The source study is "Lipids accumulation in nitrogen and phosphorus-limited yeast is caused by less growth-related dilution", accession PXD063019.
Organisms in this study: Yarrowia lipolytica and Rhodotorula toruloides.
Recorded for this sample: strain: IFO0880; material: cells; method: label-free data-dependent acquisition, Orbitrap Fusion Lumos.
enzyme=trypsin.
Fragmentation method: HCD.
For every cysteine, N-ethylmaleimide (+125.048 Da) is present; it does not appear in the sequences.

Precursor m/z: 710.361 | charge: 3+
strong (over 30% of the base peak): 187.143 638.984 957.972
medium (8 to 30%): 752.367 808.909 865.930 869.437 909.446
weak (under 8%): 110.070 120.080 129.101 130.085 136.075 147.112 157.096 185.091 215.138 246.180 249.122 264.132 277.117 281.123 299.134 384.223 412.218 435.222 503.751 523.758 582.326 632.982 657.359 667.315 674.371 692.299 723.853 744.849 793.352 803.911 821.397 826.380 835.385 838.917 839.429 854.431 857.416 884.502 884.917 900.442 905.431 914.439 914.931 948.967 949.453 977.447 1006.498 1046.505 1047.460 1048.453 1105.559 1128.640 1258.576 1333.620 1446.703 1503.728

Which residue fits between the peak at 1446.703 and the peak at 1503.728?
Delta = 57.025; match: glycine (G) (residue mass 57.021).

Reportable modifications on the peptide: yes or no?
No, none to report.

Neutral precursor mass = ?
Evaluating 3 × (m/z − 1.00728) gives 2128.061 Da.

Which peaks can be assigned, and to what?
110.070: imm(H), 120.080: imm(F), 129.101: y1-H2O, 130.085: y1-NH3, 136.075: imm(Y), 147.112: y1, 157.096: internal PS-CO, 185.091: internal PS, 187.143: a2, 215.138: b2, 246.180: y2, 249.122: internal FT, 281.123: internal PSN-H2O, 299.134: internal PSN, 412.218: internal LPSN, 435.222: y7^2+, 503.751: y8^2+, 582.326: internal PSNLGL, 638.984: y16^3+, 657.359: y5, 667.315: y10^2+, 723.853: y11^2+, 752.367: y12^2+, 808.909: y13^2+, 857.416: y14-NH3^2+, 865.930: y14^2+, 869.437: y7, 900.442: y15-H2O^2+, 909.446: y15^2+, 948.967: y16-H2O^2+, 949.453: y16-NH3^2+, 957.972: y16^2+, 1006.498: y8, 1105.559: y9, 1333.620: y10, 1446.703: y11, 1503.728: y12

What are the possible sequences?
1. TLPSNLGLCVHPDFTYVK, almost certain